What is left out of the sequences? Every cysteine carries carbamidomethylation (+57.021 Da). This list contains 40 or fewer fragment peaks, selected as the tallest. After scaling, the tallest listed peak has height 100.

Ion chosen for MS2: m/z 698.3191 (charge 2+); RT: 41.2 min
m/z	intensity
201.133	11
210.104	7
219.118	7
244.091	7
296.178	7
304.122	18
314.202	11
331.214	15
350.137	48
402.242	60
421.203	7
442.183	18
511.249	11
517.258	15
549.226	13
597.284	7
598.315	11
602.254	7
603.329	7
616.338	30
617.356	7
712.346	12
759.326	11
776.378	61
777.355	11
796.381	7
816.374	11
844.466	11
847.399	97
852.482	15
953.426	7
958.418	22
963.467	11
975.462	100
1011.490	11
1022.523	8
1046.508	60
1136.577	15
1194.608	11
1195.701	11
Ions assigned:
244.09	internal DAG
331.21	y3
350.14	b3
402.24	y4
549.23	b5
597.28	y11(2+)
602.25	b6-H2O
616.34	y6
776.38	y7
847.40	y8
958.42	y9-NH3
975.46	y9
1046.51	y10
Plausible peptides:
1. SDFAQACVDAGVR, near certain
Chemical formula: C57H90N18O21S; Error: -0.9 ppm; Bond coverage: 8 of 12; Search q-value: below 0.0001; Neutral mass: 1394.624 Da; Residues whose order the peaks leave open: S1-D2, V8-D9, G11-R13

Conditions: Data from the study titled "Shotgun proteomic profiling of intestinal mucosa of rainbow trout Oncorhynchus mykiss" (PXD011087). The sample comes from Oncorhynchus mykiss. Sample conditions: material: posterior intestinal mucosa; treatment: Yersinia ruckeri biotype 2 (A7959-11) bath exposure; time: 3 days post exposure; extract: FASP tryptic digest. Proteolysis was carried out with trypsin. What were the spectra measured on? TripleTOF 5600.